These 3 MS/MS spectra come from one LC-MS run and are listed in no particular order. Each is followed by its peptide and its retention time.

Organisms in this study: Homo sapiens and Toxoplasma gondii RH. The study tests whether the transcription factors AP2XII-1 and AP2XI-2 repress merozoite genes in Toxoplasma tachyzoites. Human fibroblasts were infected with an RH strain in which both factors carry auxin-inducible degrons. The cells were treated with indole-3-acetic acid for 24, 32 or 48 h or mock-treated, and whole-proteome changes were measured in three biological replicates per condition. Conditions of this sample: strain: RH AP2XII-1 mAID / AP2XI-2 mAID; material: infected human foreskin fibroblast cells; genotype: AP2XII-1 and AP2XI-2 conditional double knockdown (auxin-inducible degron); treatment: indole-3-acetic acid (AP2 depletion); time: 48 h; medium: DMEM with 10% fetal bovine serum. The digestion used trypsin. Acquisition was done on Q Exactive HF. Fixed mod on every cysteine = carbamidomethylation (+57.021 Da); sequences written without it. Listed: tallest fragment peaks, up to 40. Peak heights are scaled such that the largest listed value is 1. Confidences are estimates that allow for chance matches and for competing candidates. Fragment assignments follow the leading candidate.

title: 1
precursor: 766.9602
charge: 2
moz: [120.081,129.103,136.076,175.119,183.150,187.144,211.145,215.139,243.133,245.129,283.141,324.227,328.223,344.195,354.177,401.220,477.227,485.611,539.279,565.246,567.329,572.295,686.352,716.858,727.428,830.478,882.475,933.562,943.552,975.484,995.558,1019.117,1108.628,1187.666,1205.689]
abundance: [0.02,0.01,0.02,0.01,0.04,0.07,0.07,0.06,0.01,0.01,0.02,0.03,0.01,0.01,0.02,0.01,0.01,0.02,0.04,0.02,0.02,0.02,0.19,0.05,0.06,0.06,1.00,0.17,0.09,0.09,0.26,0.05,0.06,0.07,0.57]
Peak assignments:
y5	539.279
y6 +F	686.352
y8 +PV	882.475
y9 +L	995.558
y10 +L	1108.628
y11 +P	1205.689
b2 +TL	215.139
b3 +L	328.223
y1-H2O	129.103
a2	187.144
internal LP-CO	183.150
internal LP	211.145
internal LLP	324.227
internal PVF	344.195
internal PVFG	401.220
imm. F	120.081
Best candidate: TLLPLLPVFGSFTK (high)
tR = 353.8 min

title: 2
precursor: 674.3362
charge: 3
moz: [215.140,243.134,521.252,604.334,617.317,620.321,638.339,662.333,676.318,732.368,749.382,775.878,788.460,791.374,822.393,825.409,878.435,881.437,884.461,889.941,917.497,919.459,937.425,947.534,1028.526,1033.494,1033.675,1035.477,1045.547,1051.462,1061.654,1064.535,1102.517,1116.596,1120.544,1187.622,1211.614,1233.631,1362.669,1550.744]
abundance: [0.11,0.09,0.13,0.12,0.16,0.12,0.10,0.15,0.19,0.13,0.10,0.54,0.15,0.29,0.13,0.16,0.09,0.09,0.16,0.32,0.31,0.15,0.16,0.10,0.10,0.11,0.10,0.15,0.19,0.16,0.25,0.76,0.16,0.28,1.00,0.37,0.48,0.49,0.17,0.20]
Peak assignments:
y5	662.333
y6 +E	791.374
y7 +K	919.459
y8 +N	1033.494
y9 +S	1120.544
y10 +L	1233.631
y10 2+	617.317
y11 +E	1362.669
y12 2+ +T	732.368
y13 +S	1550.744
y13 2+	775.878
y14 2+ +V	825.409
y15 2+ +E	889.941
b2 +LE	243.134
b10	1102.517
y15-NH3 2+	881.437
a2	215.140
Best candidate: LEEVSTELSNKENELMR (high)
tR = 98.2 min

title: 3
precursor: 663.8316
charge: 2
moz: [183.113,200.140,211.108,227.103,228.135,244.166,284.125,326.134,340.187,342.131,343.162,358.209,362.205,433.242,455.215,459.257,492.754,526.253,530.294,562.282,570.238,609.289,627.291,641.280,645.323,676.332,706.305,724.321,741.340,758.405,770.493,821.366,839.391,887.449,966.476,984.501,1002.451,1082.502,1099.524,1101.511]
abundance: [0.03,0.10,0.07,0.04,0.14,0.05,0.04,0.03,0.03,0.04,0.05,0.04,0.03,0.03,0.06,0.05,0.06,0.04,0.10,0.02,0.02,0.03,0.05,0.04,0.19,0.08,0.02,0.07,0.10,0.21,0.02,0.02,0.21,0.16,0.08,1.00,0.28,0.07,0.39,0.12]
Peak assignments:
y2 +PK	244.166
y3 +N	358.209
y4 +T	459.257
y5 +A	530.294
y6 +D	645.323
y7 +I	758.405
y8 +E	887.449
y9 +P	984.501
y9 2+	492.754
y10 +D	1099.524
b2 +NL	228.135
b3 +D	343.162
y10-NH3	1082.502
b2-NH3	211.108
b3-NH3	326.134
a2	200.140
internal PE	227.103
internal PEI	340.187
internal DPE	342.131
internal LDPE	455.215
internal PEIDA	526.253
Best candidate: NLDPEIDATNPK (high)
Likely also present: INVYYNEATGGK, charge 2, m/z 664.83; its peaks: y4 362.205, y5 433.242, y6 562.282, y7 676.332, y8 839.391, y9 1002.451
tR = 56.1 min